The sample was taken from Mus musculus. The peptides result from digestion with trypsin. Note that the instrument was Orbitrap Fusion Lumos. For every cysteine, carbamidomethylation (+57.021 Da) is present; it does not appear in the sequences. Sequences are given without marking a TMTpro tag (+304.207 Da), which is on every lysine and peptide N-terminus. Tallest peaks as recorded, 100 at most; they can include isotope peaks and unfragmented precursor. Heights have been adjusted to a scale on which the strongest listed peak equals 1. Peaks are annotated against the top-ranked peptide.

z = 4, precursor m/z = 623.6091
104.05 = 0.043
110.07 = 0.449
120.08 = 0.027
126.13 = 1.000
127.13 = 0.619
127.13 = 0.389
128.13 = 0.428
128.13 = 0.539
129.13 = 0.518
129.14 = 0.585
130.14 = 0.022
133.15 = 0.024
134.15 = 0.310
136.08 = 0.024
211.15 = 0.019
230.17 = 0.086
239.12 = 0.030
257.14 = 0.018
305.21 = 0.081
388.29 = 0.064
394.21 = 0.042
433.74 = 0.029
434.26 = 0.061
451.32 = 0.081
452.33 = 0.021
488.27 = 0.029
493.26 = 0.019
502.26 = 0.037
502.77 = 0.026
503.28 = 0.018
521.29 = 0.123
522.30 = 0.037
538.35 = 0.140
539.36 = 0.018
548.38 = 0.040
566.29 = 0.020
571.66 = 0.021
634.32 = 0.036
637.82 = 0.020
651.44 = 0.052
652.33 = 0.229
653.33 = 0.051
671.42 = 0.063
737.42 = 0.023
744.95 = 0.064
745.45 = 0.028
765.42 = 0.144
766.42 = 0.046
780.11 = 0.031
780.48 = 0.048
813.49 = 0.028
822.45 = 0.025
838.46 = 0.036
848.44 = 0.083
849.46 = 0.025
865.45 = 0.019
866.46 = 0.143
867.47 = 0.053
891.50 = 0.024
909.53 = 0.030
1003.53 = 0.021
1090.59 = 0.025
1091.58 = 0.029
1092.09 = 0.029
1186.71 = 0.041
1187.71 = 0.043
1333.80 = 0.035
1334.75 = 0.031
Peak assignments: 451.32 y1 +K | 538.35 y2 +S | 651.44 y3 +I | 780.48 y4 +E | 909.53 y5 +E | 671.42 y6^2 +K | 744.95 y7^2 +F | 813.49 y8^2 +H | 434.26 b1 +E | 521.29 b2 +S | 652.33 b3 +M | 765.42 b4 +I | 866.46 b5 +T | 1003.53 b6 +H | 502.26 b6^2 | 891.50 y5-H2O | 503.28 b2-H2O | 634.32 b3-H2O | 848.44 b5-H2O | 493.26 b6-H2O^2 | 737.42 a4 | 239.12 int(TH) | 838.46 int(FKEE) | 104.05 imm. M | 110.07 imm. H | 120.08 imm. F | 305.21 intact tag | 126.13 reporter ion | 127.13 reporter ion | 127.13 reporter ion | 128.13 reporter ion | 128.13 reporter ion | 129.13 reporter ion | 129.14 reporter ion | 130.14 reporter ion | 133.15 reporter ion | 134.15 reporter ion | 452.33 y1+i | 502.77 b6^2+i | 653.33 b3+i | 745.45 y7^2+i | 766.42 b4+i | 867.47 b5+i
ID: ESMITHFKEEISK
Match confidence: 0.99
Also possible: none
Chemical formula: C93[13C]21H186N20[15N]6O32S
Explained intensity: 89%
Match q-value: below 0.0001
Protein match: Tax1-binding protein 1 homolog (Tax1bp1, Q3UKC1)
Species: Mus musculus
Order taken from the database: none